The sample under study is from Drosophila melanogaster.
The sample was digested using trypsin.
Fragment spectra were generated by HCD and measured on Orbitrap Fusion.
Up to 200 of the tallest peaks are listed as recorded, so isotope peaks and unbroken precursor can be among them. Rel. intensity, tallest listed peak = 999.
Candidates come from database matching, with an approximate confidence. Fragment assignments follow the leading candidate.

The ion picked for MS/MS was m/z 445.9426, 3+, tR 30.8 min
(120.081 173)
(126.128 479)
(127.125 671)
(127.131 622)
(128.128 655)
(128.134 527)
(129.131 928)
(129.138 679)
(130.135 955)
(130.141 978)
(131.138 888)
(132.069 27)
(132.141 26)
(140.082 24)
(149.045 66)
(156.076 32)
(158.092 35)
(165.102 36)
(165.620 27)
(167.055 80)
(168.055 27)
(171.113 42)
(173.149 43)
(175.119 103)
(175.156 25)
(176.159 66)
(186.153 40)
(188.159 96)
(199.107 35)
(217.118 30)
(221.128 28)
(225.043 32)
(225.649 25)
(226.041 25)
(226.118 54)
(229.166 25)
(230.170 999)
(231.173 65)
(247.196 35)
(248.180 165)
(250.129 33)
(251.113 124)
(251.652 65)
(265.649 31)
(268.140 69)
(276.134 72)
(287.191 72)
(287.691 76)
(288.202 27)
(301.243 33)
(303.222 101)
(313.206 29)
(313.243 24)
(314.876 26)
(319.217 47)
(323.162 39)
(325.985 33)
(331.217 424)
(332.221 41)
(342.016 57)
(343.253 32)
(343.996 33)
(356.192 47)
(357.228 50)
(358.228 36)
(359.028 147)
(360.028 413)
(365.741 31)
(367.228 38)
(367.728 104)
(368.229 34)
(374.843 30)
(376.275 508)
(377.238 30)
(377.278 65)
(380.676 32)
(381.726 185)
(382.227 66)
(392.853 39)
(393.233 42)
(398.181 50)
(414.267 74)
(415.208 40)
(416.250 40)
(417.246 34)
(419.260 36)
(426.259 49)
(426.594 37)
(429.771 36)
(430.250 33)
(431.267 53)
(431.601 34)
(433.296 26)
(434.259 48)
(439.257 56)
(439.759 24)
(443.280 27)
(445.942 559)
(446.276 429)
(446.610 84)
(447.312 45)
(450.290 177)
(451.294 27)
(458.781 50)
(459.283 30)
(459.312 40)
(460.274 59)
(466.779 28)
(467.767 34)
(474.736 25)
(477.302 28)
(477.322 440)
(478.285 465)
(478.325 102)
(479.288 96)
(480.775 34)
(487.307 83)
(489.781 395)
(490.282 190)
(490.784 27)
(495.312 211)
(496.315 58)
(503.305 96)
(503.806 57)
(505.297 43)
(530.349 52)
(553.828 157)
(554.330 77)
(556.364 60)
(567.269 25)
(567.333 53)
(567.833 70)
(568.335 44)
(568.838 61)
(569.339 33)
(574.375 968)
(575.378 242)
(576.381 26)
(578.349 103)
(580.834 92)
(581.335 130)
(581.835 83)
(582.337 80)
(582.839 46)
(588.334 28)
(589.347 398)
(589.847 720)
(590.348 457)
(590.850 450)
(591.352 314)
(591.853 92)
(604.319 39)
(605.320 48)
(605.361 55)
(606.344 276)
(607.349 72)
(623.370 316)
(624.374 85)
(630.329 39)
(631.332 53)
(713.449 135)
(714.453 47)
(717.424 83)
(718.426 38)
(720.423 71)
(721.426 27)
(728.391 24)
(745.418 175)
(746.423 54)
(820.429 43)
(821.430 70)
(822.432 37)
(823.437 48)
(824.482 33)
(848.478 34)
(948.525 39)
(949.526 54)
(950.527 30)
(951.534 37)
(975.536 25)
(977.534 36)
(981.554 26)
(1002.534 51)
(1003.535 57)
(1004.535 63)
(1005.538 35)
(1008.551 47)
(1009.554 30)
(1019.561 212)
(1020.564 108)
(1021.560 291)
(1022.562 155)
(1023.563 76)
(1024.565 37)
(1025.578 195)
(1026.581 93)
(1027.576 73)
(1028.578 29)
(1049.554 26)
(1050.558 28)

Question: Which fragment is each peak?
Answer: 376.275 y1 +K[TMT6plex], 477.322 y2 +T, 574.375 y3 +P, 287.691 y3++, 365.741 y4++ +R, 429.771 y5++ +Q, 503.305 y6++ +F, 331.217 b1 +[TMT6plex]-T, 478.285 b2 +F, 606.344 b3 +Q, 381.726 b4++ +R, 430.250 b5++ +P, 480.775 b6++ +T, 459.312 y2-H2O, 556.364 y3-H2O, 713.449 y4-NH3, 357.228 y4-NH3++, 460.274 b2-H2O, 588.334 b3-H2O, 745.418 b4-NH3, 303.222 a1, 450.290 a2, 578.349 a3, 445.942 precursor+++, 120.081 F immonium, 230.170 tag ion, 126.128 tag reporter, 127.125 tag reporter, 127.131 tag reporter, 128.128 tag reporter, 128.134 tag reporter, 129.131 tag reporter, 129.138 tag reporter, 130.135 tag reporter, 130.141 tag reporter, 131.138 tag reporter, 132.141 tag reporter iso1, 231.173 tag ion iso1, 332.221 b1 iso1, 377.278 y1 iso1, 382.227 b4++ iso1, 446.276 precursor+++ iso1, 446.610 precursor+++ iso2, 451.294 a2 iso1, 478.325 y2 iso1, 479.288 b2 iso1, 503.806 y6++ iso1, 575.378 y3 iso1, 576.381 y3 iso2, 607.349 b3 iso1, 714.453 y4-NH3 iso1, 746.423 b4-NH3 iso1

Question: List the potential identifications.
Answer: [TMT6plex]-TFQRPTK[TMT6plex]
Certainty: firm, 98%